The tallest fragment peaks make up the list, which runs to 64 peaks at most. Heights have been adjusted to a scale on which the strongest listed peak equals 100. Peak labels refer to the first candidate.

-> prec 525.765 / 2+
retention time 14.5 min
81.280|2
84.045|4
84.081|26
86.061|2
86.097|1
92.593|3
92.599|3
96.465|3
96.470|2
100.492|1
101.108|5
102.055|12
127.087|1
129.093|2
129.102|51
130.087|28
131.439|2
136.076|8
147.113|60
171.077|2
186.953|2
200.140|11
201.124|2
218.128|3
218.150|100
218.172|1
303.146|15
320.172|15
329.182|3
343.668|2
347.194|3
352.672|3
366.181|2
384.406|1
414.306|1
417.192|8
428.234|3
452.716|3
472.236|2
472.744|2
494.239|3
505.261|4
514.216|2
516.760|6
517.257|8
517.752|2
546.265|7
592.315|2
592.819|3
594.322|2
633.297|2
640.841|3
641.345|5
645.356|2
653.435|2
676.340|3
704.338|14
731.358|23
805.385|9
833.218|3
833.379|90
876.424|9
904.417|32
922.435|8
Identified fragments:
mz,ion
218.15,y2
833.38,b7
147.11,y1
129.10,y1-H2O
904.42,b8
130.09,y1-NH3
84.08,Imm-K-NH3
731.36,y7
303.15,b2-NH3
320.17,b2
704.34,b6
102.06,Imm-E
200.14,y2-H2O
805.39,a7
876.42,a8
517.26,precursor-NH3(2+)
136.08,Imm-Y
417.19,b7(2+)
546.27,b4
516.76,precursor-H2O(2+)
101.11,Imm-K
505.26,y5
84.05,Imm-E-H2O
676.34,a6
452.72,b8(2+)
347.19,y3
352.67,b6(2+)
329.18,y3-H2O
633.30,b5
343.67,b6-H2O(2+)
201.12,y2-NH3
366.18,y7(2+)
514.22,int(PESAE)
Sequence: YRPESAEAK
Confidence in the match: 0.99
Alternatives: none found
Modified residues: none
Formula: C45H71N13O16
Bonds covered: 6 of 8
Source protein: 60S ribosomal protein L7a (WBGene00273419, A0A454XY42)
Protein positions: 128-136
Organism: Pristionchus pacificus
Measured neutral mass: 1049.515 Da

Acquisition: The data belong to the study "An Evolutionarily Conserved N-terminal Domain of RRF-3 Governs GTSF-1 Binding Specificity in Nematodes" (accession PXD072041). Species in the dataset: Caenorhabditis briggsae and Pristionchus pacificus. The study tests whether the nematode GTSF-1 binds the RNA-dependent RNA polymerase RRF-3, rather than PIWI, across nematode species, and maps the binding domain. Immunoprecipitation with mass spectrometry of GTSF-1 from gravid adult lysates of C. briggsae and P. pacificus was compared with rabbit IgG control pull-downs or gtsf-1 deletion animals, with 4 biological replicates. Proteins were cut into peptides with trypsin. The measurements used Q Exactive Plus as the mass spectrometer and HCD for fragmentation.